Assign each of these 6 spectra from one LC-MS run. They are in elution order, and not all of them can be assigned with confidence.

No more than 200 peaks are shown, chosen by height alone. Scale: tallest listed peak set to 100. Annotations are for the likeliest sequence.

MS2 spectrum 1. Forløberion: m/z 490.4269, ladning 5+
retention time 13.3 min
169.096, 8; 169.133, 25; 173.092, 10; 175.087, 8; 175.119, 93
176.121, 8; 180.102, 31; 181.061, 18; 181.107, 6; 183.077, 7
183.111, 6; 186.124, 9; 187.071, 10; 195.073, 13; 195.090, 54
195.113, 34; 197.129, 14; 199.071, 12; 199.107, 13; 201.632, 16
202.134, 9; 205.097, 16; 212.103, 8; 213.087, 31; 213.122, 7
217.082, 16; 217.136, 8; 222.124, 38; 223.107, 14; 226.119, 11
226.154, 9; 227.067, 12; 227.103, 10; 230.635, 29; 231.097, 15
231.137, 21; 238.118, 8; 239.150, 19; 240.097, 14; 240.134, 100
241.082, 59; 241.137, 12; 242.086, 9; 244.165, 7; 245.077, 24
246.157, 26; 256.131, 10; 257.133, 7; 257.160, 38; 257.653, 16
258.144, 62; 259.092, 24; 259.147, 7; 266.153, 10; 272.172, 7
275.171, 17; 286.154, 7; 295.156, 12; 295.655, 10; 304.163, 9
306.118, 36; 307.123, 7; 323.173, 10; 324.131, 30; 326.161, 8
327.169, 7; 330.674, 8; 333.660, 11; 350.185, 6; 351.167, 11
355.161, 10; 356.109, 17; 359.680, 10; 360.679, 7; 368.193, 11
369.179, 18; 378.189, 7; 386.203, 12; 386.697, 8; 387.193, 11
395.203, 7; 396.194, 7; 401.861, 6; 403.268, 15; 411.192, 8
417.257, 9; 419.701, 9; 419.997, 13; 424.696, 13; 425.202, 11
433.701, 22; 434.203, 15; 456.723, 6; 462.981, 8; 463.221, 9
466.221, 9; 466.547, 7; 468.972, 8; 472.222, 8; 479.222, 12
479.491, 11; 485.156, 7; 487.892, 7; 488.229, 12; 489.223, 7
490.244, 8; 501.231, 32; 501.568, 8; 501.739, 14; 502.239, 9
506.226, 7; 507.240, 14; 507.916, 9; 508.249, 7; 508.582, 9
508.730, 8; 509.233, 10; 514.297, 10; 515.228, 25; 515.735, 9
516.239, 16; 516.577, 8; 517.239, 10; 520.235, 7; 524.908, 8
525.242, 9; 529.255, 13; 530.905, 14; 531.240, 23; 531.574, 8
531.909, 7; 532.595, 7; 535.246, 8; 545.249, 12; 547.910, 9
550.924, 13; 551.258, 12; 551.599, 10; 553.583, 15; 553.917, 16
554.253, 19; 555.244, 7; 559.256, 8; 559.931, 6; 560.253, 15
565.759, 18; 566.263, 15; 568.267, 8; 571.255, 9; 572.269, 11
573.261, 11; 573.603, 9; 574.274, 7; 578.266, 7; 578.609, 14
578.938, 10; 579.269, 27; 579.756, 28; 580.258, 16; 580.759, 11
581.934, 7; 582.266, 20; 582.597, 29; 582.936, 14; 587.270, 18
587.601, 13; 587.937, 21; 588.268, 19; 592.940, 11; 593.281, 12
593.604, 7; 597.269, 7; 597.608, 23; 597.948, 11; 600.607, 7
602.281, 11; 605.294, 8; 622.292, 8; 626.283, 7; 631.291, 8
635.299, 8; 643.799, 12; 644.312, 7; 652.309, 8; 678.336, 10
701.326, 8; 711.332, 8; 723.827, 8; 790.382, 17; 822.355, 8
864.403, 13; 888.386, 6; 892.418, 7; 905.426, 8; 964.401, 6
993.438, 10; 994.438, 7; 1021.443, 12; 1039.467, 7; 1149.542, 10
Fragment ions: y2 +QK at 275.171, y3 +K at 403.268, y6 +EEE at 790.382, y7 +D at 905.426, b2 +HG at 195.090, b3 +E at 324.131, b5^2 +WR at 333.660, b7^2 +P[Oxidation]S at 433.701, b8^2 +Y at 515.228, b9^2 +E at 579.756, b10^2 +K at 643.799, b11^3 +Q at 472.222, b13^3 +ED at 553.583, y2-18 at 257.160, y2-17 at 258.144, y4-18 at 514.297, y4-18^2 at 257.653, y6-18^2 at 386.697, y6-17^2 at 387.193, y7-17 at 888.386, y8-18^2 at 508.730, y8-17^2 at 509.233, y9-17^2 at 573.261, y11-18^2 at 701.326, b3-18 at 306.118, b7-18^2 at 424.696, b8-18^2 at 506.226, b10-17^2 at 635.299, internal EKQ-18 at 368.193, internal EKQ at 386.203, internal KQED at 501.231, internal GEWR at 529.255, y2-17 isotope at 259.147, b3-18 isotope at 307.123, b7^2 isotope at 434.203, internal KQED isotope at 502.239, b8^2 isotope at 515.735, b13^3 isotope at 553.917, b13^3 2nd isotope at 554.253, b9^2 isotope at 580.258, b9^2 2nd isotope at 580.759
Sequence: HGEWRP[Oxidation]SYEKQEDEEEKQK
Probability: 40%
Next best: HGEW[Oxidation]RPSYEKQEDEEEKQK (30%)
Localization is not certain.

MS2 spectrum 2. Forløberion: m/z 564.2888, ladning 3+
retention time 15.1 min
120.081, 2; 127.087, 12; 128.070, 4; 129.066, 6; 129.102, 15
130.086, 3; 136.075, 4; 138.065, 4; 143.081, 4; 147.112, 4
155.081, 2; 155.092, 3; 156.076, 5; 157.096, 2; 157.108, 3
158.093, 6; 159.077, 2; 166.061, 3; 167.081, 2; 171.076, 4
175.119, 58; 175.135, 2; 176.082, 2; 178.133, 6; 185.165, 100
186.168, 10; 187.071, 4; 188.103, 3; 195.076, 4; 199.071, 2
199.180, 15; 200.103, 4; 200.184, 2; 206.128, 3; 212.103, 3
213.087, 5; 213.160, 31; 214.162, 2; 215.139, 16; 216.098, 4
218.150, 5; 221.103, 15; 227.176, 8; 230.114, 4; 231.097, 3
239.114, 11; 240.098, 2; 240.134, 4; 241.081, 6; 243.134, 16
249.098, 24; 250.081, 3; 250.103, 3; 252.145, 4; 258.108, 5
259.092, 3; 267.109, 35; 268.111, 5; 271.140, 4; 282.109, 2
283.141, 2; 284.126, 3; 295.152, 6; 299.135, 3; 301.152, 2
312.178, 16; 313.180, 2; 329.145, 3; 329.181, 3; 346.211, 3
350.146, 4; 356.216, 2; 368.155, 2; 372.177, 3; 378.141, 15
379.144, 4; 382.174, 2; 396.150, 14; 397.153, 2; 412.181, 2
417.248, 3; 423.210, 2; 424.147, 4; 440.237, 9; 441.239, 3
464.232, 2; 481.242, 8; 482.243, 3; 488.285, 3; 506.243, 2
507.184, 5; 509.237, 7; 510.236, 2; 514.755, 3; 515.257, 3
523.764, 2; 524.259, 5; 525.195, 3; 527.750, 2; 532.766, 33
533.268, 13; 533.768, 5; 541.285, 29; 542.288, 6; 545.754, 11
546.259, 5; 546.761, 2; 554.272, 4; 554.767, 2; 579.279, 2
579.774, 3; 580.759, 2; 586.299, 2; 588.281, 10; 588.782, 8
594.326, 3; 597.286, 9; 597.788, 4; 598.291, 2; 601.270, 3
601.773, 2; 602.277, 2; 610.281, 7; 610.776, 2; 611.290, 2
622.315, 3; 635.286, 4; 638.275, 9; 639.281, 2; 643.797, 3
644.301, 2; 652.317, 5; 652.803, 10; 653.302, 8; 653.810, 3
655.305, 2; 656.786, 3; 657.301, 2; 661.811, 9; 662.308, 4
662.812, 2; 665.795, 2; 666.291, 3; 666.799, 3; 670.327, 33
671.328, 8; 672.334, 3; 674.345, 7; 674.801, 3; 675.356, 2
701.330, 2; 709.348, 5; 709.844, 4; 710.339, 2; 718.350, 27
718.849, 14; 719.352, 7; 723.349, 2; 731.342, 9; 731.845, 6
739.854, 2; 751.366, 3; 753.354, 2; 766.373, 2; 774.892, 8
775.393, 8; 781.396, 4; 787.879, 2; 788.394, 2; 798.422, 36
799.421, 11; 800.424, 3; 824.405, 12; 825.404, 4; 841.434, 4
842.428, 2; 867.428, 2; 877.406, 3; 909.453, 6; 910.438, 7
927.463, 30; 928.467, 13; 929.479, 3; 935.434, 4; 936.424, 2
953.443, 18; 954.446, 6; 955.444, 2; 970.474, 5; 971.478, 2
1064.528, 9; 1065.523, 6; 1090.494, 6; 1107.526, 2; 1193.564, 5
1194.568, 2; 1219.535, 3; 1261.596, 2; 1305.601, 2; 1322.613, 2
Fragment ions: y1 +R at 175.119, y2 +H at 312.178, y3 +Q at 440.237, y4 +T at 541.285, y5 +E at 670.327, y6 +K at 798.422, y7 +D[Carbamidomethyl] at 970.474, y8 +H at 1107.526, y8^2 at 554.272, y11^2 +LEE at 739.854, b2 +VL at 213.160, y1-18 at 157.108, y1-17 at 158.093, y2-17 at 295.152, y3-17 at 423.210, y4-17 at 524.259, y5-18 at 652.317, y6-17 at 781.396, y7-17 at 953.443, y8-17 at 1090.494, y8-17^2 at 545.754, y9-17^2 at 610.281, y10-17^2 at 674.801, y11-17^2 at 731.342, y12-17^2 at 787.879, a2 at 185.165, internal LL-28 at 199.180, internal TQ-18 at 212.103, internal ET-18 at 213.087, internal LE-28 at 215.139, internal LL at 227.176, internal TQ at 230.114, internal ET at 231.097, internal EH-28 at 239.114, internal EE-18 at 241.081, internal LE at 243.134, internal EH-18 at 249.098, internal EE at 259.092, internal EH at 267.109, internal D[Carbamidomethyl]K at 301.152, internal LLE at 356.216, internal LEE at 372.177, internal EEH-18 at 378.141, internal EEH at 396.150, internal LEEH at 509.237, a2 isotope at 186.168, internal LL-28 isotope at 200.184, b2 isotope at 214.162, internal EH-18 isotope at 250.103, internal EH isotope at 268.111, y2 isotope at 313.180, internal EEH-18 isotope at 379.144, internal EEH isotope at 397.153, y3 isotope at 441.239, internal LEEH isotope at 510.236, y4 isotope at 542.288, y8-17^2 isotope at 546.259, y8-17^2 2nd isotope at 546.761, y5 isotope at 671.328, y5 2nd isotope at 672.334, y11-17^2 isotope at 731.845, y6 isotope at 799.421, y6 2nd isotope at 800.424, y7-17 isotope at 954.446, y7-17 2nd isotope at 955.444, y7 isotope at 971.478
Sequence: VLLEEHD[Carbamidomethyl]KETQHR
Probability: 65%

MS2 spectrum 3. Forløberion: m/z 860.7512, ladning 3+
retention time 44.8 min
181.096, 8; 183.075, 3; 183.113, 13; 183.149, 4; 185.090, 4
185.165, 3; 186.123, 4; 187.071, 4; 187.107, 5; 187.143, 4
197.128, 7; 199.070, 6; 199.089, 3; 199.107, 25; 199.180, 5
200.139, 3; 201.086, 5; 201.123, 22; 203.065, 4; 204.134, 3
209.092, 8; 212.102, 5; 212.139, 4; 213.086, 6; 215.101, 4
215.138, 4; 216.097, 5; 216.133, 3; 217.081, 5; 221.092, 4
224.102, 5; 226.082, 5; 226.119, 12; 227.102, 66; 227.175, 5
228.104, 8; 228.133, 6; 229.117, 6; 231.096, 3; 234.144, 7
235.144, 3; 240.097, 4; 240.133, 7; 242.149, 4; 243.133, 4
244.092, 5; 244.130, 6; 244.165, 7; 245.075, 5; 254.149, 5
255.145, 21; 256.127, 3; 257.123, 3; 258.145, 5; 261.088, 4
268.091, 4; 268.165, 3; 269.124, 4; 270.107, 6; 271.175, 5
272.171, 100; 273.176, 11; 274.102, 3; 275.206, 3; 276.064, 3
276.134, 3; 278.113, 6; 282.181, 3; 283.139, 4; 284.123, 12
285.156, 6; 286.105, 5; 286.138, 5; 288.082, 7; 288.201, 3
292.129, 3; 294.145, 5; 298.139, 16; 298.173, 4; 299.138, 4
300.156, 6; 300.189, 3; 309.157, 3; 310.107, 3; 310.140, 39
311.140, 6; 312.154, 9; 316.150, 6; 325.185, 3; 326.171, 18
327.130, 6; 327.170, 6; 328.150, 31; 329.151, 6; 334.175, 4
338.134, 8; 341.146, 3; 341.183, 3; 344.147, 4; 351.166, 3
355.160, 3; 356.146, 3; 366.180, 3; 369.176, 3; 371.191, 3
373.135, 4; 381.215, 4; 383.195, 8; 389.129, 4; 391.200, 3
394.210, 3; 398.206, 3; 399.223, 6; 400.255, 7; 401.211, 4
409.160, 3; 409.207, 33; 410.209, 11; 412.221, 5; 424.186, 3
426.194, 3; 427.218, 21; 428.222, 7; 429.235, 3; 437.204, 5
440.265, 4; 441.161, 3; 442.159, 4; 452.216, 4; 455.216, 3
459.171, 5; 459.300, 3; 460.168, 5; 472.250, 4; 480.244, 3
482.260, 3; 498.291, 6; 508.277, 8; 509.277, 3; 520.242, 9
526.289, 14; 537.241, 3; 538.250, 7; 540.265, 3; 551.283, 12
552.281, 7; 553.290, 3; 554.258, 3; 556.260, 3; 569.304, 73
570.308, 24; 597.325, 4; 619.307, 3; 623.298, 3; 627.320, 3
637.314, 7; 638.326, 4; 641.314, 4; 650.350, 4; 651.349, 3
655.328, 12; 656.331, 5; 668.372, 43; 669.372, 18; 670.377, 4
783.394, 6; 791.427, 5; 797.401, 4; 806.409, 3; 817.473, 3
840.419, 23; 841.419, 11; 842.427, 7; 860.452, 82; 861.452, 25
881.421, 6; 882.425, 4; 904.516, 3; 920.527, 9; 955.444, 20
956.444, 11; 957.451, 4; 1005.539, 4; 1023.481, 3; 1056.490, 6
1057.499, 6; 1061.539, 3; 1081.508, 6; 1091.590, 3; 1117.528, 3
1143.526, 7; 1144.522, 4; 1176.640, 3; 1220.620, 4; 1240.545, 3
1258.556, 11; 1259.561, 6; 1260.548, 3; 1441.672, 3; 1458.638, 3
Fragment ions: y2 +PR at 272.171, y3 +E at 401.211, y4 +A at 472.250, y5 +P at 569.304, y5^2 at 285.156, y7 +DV at 783.394, y8 +G at 840.419, y9 +N[Deamidated] at 955.444, y10 +T at 1056.490, y11 +S at 1143.526, y12 +D at 1258.556, b3 +AAP at 240.133, b4 +E at 369.176, b8 at 797.401, y2-17 at 255.145, y6-17^2 at 326.171, y7-18^2 at 383.195, y10-17^2 at 520.242, y12-18 at 1240.545, b4-18 at 351.166, b5-18 at 452.216, b6-18 at 551.283, b7-18 at 650.350, a3 at 212.139, a4 at 341.183, internal VPA at 268.165, internal TN[Deamidated]G at 274.102, internal TVV-18 at 282.181, internal N[Deamidated]GD at 288.082, internal APE at 298.139, internal TVV at 300.189, internal PET-18 at 310.140, internal DVP at 312.154, internal TVD at 316.150, internal PET at 328.150, internal EPE-18 at 338.134, internal EPE at 356.146, internal TN[Deamidated]GD at 389.129, internal PETV at 427.218, internal ETVV at 429.235, internal VEPE at 455.216, internal PETVV at 526.289, internal PEVTVD at 641.314, internal PETVVE at 655.328, y2 isotope at 273.176, internal PET-18 isotope at 311.140, internal PET isotope at 329.151, internal PETV isotope at 428.222, b6-18 isotope at 552.281, b6-18 2nd isotope at 553.290, y5 isotope at 570.308, b7-18 isotope at 651.349, internal PETVVE isotope at 656.331, y8 isotope at 841.419, y8 2nd isotope at 842.427, y9 isotope at 956.444, y9 2nd isotope at 957.451, y10 isotope at 1057.499, y11 isotope at 1144.522, y12 isotope at 1259.561
Sequence: AAPETVVEPEVTVDSTN[Deamidated]GDVPAEPR
Probability: 99%
Matched intensity: 43% | Cleavages seen: 13 of 24 | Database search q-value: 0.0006

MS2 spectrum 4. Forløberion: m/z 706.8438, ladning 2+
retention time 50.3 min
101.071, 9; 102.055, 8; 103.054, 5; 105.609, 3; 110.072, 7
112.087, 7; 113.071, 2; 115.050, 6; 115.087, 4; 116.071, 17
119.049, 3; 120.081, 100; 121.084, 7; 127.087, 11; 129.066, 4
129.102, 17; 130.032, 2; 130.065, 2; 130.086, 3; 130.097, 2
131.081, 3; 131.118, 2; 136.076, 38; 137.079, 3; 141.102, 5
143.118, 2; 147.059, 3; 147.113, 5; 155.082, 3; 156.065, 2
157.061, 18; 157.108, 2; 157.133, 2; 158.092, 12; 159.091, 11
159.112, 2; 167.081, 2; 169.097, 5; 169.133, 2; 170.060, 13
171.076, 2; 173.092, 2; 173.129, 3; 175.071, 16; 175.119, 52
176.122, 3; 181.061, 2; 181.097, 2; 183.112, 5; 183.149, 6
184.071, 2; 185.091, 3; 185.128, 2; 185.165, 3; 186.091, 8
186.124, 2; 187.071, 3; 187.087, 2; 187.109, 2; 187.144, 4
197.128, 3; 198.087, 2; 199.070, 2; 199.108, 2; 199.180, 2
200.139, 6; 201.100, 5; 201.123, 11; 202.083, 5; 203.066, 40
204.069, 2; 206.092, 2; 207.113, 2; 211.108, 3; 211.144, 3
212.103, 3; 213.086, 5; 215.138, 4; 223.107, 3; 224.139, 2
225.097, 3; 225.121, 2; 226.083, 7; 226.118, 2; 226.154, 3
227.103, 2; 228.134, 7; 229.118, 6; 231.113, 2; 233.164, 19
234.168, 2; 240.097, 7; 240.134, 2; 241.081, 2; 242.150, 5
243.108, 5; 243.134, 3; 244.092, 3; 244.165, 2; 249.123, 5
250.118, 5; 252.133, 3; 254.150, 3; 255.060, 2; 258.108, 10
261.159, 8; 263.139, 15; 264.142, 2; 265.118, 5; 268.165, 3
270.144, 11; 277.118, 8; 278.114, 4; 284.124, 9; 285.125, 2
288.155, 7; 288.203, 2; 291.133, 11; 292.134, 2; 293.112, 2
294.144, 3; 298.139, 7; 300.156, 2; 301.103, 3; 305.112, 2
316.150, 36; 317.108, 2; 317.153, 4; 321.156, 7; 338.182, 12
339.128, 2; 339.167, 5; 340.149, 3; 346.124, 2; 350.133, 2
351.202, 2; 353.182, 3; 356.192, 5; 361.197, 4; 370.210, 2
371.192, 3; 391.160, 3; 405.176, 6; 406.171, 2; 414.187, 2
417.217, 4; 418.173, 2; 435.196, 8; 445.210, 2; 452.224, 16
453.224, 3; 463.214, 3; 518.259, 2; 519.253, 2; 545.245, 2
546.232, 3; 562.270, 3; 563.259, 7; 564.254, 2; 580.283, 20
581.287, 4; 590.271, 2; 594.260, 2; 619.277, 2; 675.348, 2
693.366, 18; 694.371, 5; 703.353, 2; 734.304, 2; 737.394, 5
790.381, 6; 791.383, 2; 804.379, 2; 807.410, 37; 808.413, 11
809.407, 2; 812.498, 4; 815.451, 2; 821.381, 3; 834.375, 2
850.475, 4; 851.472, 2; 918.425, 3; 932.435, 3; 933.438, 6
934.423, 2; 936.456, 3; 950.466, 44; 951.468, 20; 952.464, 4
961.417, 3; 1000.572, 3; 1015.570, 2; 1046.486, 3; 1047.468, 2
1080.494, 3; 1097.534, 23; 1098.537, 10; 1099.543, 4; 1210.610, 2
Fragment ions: y1 +R at 175.119, y2 +Y at 338.182, y3 +N at 452.224, y4 +Q at 580.283, y5 +L at 693.366, y6 +N at 807.410, y7 +E[Methyl] at 950.466, y8 +F at 1097.534, y9 +L at 1210.610, b2 +SD at 203.066, b3 +L at 316.150, b4 +F at 463.214, y1-18 at 157.108, y1-17 at 158.092, y2-17 at 321.156, y3-17 at 435.196, y4-18 at 562.270, y4-17 at 563.259, y6-17 at 790.381, y7-17 at 933.438, b3-18 at 298.139, b4-18 at 445.210, a2 at 175.071, a3 at 288.155, internal NL-28 at 200.139, internal DL-28 at 201.123, internal NL at 228.134, internal DL at 229.118, internal LF-28 at 233.164, internal E[Methyl]N-18 at 240.097, internal LQ at 242.150, internal QN at 243.108, internal NY-28 at 250.118, internal E[Methyl]N at 258.108, internal LF at 261.159, internal FE[Methyl]-28 at 263.139, internal NY at 278.114, internal FE[Methyl] at 291.133, internal E[Methyl]NL-18 at 353.182, internal NLQ at 356.192, internal E[Methyl]NL at 371.192, internal FE[Methyl]N at 405.176, internal QNY at 406.171, internal LFE[Methyl]N at 518.259, internal LQNY at 519.253, imm(Q) at 101.071, imm(R-17) at 112.087, imm(F) at 120.081, imm(Y) at 136.076, imm(F) isotope at 121.084, imm(Y) isotope at 137.079, y1 isotope at 176.122, b2 isotope at 204.069, internal LF-28 isotope at 234.168, internal FE[Methyl]-28 isotope at 264.142, internal FE[Methyl] isotope at 292.134, b3 isotope at 317.153, y3 isotope at 453.224, y4 isotope at 581.287, y5 isotope at 694.371, y6-17 isotope at 791.383, y6 isotope at 808.413, y7 isotope at 951.468, y7 2nd isotope at 952.464, y8 isotope at 1098.537, y8 2nd isotope at 1099.543
Sequence: SDLFE[Methyl]NLQNYR
Probability: 90%
Matched intensity: 62% | Cleavages seen: 9 of 10 | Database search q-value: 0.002

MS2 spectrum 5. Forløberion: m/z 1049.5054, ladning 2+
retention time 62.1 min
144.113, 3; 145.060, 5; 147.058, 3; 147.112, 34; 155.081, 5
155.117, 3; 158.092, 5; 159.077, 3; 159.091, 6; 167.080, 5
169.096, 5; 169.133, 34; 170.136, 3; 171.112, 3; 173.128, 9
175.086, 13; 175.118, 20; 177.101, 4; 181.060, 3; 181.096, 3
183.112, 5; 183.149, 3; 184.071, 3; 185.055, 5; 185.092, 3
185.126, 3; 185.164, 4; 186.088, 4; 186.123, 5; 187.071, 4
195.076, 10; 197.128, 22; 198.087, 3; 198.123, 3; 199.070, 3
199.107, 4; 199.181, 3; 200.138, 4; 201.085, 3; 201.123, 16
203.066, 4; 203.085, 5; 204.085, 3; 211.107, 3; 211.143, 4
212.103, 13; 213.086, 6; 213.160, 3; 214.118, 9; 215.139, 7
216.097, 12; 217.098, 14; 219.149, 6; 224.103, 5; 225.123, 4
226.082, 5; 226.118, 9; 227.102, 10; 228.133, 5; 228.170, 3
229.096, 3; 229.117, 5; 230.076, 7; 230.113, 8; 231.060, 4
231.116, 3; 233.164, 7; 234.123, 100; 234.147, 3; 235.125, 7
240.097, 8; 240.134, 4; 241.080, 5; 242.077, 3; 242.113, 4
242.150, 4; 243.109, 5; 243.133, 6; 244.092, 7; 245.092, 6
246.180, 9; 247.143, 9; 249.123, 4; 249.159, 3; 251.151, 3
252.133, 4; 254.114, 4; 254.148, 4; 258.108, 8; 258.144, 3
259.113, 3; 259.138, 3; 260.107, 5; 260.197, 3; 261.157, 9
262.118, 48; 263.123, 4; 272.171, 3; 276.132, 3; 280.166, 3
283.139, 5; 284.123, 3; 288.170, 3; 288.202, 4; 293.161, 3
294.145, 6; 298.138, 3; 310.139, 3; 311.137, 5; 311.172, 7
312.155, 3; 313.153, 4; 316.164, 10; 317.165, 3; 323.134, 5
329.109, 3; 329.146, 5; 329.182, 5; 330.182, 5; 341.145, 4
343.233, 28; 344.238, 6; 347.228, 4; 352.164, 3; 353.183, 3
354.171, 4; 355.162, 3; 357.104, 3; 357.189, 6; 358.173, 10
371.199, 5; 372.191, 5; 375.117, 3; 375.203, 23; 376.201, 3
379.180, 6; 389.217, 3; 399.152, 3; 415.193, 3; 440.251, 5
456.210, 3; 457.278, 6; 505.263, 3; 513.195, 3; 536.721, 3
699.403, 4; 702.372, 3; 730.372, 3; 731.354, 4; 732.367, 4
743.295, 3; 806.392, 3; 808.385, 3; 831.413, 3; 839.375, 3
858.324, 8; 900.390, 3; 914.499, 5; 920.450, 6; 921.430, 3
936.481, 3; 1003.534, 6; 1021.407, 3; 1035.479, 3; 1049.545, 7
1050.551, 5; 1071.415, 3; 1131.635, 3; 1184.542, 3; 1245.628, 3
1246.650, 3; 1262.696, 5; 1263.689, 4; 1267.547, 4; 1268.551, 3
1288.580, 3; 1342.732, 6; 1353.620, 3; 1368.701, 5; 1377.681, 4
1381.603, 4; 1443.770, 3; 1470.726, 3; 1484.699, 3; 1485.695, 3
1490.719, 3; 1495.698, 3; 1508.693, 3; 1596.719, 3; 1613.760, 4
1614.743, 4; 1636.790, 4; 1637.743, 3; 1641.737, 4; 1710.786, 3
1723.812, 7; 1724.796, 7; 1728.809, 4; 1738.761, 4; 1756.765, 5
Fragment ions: y1 +K at 147.112, y2 +V at 246.180, y3 +P at 343.233, y4 +N at 457.278, y6 +IE at 699.403, y8 +SQ at 914.499, y12 at 1377.681, y15 +GSD at 1636.790, y16 +S at 1723.812, b2 +NF at 262.118, b3 +L at 375.203, b8 at 858.324, b15 at 1641.737, y2-18 at 228.170, y4-17 at 440.251, b2-17 at 245.092, b3-18 at 357.189, b3-17 at 358.173, b13-18 at 1381.603, b16-17 at 1738.761, a2 at 234.123, internal LSG-18 at 240.134, internal LSG at 258.144, internal NPV at 311.172, internal ENP-18 at 323.134, internal ISQ at 329.182, internal ENP at 341.145, a2 isotope at 235.125, b2 isotope at 263.123, y3 isotope at 344.238
Sequence: NFLSGSDDNVISQIENPVK with a sodium ion in place of a proton (+21.982 Da) (unlocalised)
Probability: 90%

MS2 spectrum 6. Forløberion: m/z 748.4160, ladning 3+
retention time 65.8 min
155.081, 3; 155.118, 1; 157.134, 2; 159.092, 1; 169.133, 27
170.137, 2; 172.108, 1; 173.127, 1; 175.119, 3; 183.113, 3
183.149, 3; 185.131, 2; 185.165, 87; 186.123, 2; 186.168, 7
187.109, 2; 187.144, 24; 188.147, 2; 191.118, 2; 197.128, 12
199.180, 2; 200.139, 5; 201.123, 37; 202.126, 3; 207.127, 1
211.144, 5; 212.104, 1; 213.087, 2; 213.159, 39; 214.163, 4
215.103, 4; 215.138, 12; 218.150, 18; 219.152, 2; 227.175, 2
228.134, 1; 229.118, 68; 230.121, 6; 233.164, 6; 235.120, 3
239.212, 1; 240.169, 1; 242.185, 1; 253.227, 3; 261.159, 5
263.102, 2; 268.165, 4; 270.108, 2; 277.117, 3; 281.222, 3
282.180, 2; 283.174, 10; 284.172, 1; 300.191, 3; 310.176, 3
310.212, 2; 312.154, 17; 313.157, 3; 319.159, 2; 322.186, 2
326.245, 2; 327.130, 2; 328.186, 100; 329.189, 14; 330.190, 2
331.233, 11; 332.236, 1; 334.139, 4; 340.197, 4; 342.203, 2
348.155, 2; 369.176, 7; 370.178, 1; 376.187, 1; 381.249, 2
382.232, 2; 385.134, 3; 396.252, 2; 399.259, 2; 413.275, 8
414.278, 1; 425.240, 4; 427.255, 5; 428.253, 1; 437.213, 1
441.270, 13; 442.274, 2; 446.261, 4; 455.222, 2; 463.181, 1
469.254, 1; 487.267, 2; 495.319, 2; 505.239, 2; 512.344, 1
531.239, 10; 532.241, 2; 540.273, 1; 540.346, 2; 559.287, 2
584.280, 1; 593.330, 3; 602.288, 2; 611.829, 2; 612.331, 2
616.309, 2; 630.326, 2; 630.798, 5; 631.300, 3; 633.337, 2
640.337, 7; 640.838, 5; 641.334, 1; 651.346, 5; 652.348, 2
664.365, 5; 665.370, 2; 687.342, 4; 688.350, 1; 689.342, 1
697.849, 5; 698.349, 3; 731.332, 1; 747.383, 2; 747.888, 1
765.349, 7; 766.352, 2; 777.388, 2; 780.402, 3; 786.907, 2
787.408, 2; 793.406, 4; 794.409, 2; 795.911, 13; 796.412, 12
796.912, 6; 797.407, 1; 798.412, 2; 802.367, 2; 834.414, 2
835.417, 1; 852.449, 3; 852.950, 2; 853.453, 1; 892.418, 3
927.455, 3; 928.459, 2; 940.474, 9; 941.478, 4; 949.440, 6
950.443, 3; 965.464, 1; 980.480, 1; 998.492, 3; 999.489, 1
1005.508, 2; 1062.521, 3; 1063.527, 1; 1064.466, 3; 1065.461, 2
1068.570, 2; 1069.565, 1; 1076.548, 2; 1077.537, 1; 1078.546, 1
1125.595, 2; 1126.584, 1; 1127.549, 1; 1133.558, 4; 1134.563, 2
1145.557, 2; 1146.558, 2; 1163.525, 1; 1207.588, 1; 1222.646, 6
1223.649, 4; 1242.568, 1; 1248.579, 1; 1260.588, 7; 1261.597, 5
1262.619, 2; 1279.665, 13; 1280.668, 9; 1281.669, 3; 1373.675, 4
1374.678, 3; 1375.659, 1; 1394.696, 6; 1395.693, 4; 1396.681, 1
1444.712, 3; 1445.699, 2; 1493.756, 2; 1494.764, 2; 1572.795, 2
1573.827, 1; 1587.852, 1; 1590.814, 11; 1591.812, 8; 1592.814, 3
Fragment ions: y2 +AK at 218.150, y3 +L at 331.233, y4 +D at 446.261, y5 +F at 593.330, y6 +A at 664.365, y7 +E at 793.406, y8 +F at 940.474, y9 +K at 1068.570, y10 +G at 1125.595, y11 +P at 1222.646, y11^2 at 611.829, y12 +G at 1279.665, y12^2 at 640.337, y13 +N[Deamidated] at 1394.696, y13^2 at 697.849, y14 +V at 1493.756, y15 +P at 1590.814, y15^2 at 795.911, y16^2 +I at 852.449, b2 +LV at 213.159, b3 +D at 328.186, b4 +L at 441.270, y2-18 at 200.139, y2-17 at 201.123, y13-17^2 at 689.342, y15-18 at 1572.795, y15-18^2 at 786.907, b3-18 at 310.176, a2 at 185.165, a3 at 300.191, a4 at 413.275, internal GP at 155.081, internal PV-28 at 169.133, internal IP-28 at 183.149, internal GK at 186.123, internal VD-28 at 187.109, internal PV at 197.128, internal IP at 211.144, internal GPG at 212.104, internal VD at 215.103, internal DL at 229.118, internal FD at 263.102, internal N[Deamidated]GP at 270.108, internal FE at 277.117, internal PGK at 283.174, internal VIP at 310.212, internal PVN[Deamidated] at 312.154, internal LVI at 326.245, internal N[Deamidated]GPG at 327.130, internal AFD at 334.139, internal GPGK at 340.197, internal FEA at 348.155, internal PVN[Deamidated]G at 369.176, internal FDL at 376.187, internal IPVN[Deamidated] at 425.240, internal VDLV at 427.255, internal EAFD at 463.181, internal PGKFE at 559.287, internal PGKFEA at 630.326, internal PV-28 isotope at 170.137, a2 isotope at 186.168, y2-17 isotope at 202.126, b2 isotope at 214.163, y2 isotope at 219.152, internal DL isotope at 230.121, internal PVN[Deamidated] isotope at 313.157, b3 isotope at 329.189, b3 2nd isotope at 330.190, y3 isotope at 332.236, internal PVN[Deamidated]G isotope at 370.178, a4 isotope at 414.278, b4 isotope at 442.274, y11^2 isotope at 612.331, y12^2 isotope at 640.838, y12^2 2nd isotope at 641.334, y6 isotope at 665.370, y13^2 isotope at 698.349, y15-18^2 isotope at 787.408, y7 isotope at 794.409, y15^2 isotope at 796.412, y15^2 2nd isotope at 796.912, y15^2 3rd isotope at 797.407, y16^2 isotope at 852.950, y16^2 2nd isotope at 853.453, y8 isotope at 941.478, y9 isotope at 1069.565, y11 isotope at 1223.649, y12 isotope at 1280.668, y12 2nd isotope at 1281.669, y13 isotope at 1395.693, y14 isotope at 1494.764, y15 isotope at 1591.812, y15 2nd isotope at 1592.814
Sequence: LVDLVIPVN[Deamidated]GPGKFEAFDLAK
Probability: 99%
Matched intensity: 73% | Cleavages seen: 18 of 20 | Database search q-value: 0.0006

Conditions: Digestion was done with trypsin. Fragmentation | HCD.